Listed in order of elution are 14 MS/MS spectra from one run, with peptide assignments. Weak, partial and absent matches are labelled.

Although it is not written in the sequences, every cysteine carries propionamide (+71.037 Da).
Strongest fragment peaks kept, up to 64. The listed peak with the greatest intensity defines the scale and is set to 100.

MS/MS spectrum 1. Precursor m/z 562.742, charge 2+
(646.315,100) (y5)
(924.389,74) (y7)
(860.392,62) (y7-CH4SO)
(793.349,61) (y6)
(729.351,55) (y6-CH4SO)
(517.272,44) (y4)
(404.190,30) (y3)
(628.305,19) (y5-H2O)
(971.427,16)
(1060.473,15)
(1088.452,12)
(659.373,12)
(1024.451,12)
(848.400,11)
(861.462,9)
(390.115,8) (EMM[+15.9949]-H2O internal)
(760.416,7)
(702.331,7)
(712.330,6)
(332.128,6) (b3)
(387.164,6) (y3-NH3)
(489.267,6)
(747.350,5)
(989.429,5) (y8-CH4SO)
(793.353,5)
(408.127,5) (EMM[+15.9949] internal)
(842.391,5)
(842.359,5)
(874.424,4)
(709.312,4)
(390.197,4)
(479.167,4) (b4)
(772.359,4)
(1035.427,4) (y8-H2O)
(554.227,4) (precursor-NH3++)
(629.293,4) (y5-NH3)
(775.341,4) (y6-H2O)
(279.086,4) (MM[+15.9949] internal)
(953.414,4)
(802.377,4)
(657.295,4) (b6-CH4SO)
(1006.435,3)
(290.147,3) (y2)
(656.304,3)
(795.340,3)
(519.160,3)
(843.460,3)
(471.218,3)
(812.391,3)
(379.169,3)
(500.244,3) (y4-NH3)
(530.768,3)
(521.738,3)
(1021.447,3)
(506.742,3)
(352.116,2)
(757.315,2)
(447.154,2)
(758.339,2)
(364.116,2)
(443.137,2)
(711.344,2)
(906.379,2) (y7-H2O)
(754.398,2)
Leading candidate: AEMM[+15.9949]ELNDR, probability 0.99

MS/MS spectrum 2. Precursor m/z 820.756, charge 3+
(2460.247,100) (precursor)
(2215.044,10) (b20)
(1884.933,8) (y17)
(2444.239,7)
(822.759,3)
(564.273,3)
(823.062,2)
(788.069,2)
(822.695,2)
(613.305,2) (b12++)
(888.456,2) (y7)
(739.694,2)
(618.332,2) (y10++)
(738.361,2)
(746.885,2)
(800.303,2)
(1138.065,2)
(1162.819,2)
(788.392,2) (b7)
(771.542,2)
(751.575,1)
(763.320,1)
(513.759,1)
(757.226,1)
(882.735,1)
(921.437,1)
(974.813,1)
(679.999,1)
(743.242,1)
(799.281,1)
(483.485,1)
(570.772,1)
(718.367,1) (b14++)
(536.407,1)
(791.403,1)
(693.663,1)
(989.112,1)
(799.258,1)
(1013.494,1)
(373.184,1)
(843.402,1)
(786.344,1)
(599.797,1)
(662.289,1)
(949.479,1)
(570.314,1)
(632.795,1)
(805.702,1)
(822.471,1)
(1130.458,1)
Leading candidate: VSFNKPDSHGGVPIHHYQVDVK, probability 0.90

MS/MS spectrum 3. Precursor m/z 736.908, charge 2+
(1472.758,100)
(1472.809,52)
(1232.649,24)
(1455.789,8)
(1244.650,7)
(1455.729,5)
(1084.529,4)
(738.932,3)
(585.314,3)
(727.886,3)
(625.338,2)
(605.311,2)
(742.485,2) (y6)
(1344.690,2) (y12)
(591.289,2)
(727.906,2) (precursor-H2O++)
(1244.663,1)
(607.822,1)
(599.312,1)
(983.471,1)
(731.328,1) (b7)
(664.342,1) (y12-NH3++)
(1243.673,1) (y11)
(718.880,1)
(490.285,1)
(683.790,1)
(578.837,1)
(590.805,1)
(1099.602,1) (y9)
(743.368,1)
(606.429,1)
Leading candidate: KTSGNQDEILVIR, probability 0.90

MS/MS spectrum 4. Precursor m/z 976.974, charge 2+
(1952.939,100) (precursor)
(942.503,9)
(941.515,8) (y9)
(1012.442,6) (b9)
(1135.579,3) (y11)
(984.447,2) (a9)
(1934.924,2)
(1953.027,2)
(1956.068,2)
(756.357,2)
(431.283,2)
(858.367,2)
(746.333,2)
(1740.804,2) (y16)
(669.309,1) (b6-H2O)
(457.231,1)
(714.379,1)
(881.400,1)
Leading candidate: VLTEDEMGHPEIGDAIAR, probability 0.60

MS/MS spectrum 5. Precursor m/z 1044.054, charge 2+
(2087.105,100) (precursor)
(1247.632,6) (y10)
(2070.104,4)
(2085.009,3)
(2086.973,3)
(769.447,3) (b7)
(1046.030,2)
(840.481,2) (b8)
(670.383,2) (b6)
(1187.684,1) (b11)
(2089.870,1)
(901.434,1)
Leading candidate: EIVSLQVAPLHPCQQPTR, probability 0.60

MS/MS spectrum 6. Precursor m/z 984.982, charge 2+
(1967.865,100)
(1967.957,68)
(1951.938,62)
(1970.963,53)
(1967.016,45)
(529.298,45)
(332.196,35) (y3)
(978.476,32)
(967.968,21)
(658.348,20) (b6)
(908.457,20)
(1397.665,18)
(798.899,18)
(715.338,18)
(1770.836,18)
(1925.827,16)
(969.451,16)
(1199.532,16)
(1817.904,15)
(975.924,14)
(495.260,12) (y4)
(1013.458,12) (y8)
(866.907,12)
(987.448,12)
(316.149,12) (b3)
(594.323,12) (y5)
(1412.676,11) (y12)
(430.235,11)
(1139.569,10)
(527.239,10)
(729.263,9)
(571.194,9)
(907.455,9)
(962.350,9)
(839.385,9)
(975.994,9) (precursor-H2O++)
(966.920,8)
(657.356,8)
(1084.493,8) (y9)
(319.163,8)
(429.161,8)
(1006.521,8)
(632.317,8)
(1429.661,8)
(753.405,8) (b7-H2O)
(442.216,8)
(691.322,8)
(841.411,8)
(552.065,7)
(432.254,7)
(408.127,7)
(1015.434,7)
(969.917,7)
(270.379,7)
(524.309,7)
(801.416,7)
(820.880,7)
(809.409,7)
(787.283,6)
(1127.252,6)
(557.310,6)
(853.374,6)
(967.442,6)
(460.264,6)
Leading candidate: LDSLQTLNACCAVYGQK, probability 0.90

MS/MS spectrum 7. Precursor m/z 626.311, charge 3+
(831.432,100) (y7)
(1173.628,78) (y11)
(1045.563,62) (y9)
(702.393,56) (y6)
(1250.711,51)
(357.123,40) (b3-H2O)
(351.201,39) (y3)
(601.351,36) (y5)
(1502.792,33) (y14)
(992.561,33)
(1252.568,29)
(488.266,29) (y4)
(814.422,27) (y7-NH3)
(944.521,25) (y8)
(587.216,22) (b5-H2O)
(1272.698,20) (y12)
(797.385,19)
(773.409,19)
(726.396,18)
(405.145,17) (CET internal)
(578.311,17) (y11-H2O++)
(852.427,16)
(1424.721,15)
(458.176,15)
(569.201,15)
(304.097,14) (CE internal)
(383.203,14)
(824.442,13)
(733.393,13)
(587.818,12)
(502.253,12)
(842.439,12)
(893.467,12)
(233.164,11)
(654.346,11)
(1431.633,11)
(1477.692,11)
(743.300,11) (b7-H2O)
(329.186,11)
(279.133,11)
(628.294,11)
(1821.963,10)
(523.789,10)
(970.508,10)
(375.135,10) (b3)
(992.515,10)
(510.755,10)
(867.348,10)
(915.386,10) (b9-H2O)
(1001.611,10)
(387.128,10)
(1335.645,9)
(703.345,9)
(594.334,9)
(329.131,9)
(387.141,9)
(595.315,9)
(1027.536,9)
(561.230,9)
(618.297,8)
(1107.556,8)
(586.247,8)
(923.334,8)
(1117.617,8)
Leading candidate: EACETVGATLETLHFGK, probability 0.99

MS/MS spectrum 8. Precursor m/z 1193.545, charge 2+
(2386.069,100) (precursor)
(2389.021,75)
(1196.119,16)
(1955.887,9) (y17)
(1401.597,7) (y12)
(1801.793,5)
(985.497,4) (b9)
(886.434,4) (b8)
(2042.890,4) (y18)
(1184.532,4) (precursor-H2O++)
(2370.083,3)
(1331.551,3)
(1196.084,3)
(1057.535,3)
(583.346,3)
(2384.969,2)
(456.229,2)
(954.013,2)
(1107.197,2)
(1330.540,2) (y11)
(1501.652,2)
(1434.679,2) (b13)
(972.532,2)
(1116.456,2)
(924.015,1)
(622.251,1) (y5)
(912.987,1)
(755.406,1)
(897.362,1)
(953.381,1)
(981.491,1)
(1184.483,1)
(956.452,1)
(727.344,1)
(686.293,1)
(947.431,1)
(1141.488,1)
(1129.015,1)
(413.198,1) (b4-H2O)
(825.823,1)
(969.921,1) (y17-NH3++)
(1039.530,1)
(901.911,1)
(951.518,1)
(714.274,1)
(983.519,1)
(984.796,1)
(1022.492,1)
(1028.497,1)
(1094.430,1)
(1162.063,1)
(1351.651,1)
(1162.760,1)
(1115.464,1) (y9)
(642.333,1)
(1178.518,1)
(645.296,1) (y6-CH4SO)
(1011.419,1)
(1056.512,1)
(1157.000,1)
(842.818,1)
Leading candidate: LTESPCALVASQYGWSGNM[+15.9949]ER, probability 0.90

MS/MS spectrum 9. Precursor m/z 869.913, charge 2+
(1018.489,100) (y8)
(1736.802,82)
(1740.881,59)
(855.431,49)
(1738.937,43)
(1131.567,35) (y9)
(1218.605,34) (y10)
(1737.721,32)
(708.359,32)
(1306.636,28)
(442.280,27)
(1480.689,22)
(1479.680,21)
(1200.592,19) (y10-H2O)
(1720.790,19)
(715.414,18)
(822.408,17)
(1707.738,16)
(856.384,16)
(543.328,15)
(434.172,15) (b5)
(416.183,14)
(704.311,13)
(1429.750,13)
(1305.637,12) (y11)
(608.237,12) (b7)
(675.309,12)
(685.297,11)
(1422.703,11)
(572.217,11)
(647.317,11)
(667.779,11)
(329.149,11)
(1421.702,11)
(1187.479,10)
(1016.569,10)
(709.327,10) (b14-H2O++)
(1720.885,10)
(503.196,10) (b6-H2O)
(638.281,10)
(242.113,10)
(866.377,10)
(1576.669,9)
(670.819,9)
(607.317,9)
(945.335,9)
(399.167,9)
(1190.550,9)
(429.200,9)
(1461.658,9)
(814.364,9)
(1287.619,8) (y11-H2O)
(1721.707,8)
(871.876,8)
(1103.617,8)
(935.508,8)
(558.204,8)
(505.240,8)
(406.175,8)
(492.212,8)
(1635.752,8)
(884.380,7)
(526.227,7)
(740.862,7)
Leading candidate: AAGSM[+15.9949]SSLERERSGER, probability 0.90

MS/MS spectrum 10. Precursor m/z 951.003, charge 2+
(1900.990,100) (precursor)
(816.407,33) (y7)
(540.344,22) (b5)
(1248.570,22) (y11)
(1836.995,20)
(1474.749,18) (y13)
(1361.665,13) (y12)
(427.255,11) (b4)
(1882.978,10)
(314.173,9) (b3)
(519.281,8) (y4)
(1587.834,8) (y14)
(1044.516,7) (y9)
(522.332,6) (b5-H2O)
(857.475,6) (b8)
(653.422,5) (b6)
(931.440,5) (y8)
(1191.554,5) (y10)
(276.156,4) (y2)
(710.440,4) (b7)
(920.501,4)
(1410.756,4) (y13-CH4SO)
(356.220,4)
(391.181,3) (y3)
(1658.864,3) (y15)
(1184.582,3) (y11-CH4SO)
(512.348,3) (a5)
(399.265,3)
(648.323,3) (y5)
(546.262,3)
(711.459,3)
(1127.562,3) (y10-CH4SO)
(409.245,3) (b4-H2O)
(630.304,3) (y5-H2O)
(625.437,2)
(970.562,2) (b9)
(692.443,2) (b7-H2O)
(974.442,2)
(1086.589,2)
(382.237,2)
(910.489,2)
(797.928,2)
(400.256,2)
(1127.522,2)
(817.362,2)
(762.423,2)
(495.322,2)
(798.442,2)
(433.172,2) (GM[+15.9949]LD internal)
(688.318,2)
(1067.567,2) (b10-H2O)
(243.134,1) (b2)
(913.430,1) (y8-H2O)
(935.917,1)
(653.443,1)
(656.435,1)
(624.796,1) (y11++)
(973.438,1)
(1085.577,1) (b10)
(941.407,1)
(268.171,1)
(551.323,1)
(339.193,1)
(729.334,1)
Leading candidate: ELAILLGM[+15.9949]LDPAEKDEK, probability 0.99

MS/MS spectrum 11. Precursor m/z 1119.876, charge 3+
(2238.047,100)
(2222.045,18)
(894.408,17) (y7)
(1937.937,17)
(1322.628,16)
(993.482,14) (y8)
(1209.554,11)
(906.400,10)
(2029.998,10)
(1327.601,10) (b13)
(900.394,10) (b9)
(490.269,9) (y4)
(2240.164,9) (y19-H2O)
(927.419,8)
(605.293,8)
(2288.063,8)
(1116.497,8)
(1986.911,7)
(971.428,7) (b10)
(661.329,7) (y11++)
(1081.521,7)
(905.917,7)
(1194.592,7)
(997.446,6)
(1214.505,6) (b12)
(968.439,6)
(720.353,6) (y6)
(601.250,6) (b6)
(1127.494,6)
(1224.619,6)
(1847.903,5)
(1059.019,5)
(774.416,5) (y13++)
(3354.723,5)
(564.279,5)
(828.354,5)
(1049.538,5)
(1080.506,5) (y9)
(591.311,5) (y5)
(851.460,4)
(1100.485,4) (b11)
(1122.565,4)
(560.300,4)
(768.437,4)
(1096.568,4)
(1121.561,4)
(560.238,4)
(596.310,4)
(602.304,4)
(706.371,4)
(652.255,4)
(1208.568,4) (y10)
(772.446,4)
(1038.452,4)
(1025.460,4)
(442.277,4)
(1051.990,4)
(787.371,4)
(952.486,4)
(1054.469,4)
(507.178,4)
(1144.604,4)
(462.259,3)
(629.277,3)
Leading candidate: GEAVDEGEIAENLPEQEILIQSVCETM[+15.9949]VPK, probability 0.99

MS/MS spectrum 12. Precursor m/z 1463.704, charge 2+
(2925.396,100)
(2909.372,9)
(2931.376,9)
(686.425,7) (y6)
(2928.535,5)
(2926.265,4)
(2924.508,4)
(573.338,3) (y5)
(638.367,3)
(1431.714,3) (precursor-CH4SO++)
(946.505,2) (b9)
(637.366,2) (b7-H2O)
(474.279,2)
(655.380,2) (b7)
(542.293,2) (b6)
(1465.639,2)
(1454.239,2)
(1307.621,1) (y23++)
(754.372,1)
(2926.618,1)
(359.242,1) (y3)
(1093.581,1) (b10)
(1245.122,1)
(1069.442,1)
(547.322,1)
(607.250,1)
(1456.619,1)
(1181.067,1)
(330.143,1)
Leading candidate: LAQAASLYQFQADANDM[+15.9949]EAWLVDALR, probability 0.90

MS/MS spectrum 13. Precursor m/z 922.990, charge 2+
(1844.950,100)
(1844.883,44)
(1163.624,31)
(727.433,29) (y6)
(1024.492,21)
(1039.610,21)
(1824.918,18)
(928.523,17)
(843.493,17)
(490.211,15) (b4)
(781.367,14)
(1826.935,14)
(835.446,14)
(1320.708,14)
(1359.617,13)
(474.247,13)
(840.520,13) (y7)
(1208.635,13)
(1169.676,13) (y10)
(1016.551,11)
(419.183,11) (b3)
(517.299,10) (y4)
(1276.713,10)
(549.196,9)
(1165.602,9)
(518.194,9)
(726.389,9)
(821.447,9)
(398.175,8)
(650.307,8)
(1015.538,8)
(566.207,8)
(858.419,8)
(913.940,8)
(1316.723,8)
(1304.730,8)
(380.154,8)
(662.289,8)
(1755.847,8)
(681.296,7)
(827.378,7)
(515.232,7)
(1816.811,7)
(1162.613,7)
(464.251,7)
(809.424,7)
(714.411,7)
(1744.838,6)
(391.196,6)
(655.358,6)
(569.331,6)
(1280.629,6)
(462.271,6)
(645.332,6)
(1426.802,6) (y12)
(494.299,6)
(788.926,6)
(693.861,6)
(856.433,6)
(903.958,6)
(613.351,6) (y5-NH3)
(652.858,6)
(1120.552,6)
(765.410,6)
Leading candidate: CLMAWESIIPLLQEK, probability 0.90

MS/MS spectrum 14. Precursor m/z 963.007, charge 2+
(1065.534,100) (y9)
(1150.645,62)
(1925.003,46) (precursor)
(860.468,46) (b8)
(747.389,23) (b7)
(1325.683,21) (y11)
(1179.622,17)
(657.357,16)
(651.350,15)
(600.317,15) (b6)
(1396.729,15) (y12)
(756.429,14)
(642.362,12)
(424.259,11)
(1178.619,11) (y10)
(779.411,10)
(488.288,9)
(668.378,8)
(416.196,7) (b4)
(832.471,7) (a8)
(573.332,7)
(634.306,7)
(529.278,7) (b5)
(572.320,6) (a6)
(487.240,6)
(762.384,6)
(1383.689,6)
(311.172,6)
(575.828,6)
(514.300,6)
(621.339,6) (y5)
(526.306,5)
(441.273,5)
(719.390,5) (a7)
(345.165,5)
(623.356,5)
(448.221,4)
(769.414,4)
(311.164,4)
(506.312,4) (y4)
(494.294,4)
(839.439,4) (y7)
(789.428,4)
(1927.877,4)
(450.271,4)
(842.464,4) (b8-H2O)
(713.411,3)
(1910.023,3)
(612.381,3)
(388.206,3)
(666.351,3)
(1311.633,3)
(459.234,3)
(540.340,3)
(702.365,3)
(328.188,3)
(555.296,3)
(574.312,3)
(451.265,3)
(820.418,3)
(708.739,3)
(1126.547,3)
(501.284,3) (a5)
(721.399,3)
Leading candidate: LGACLAFLPEAFDFIAR, probability 0.99

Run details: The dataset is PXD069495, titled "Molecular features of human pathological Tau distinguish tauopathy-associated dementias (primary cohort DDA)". The sample was obtained from Homo sapiens. Sample details: material: cerebral cortex; clinical group: chronic traumatic encephalopathy; extract: sarkosyl-insoluble fraction. The digesting enzyme was trypsin. Measurements were performed with timsTOF Pro as the instrument.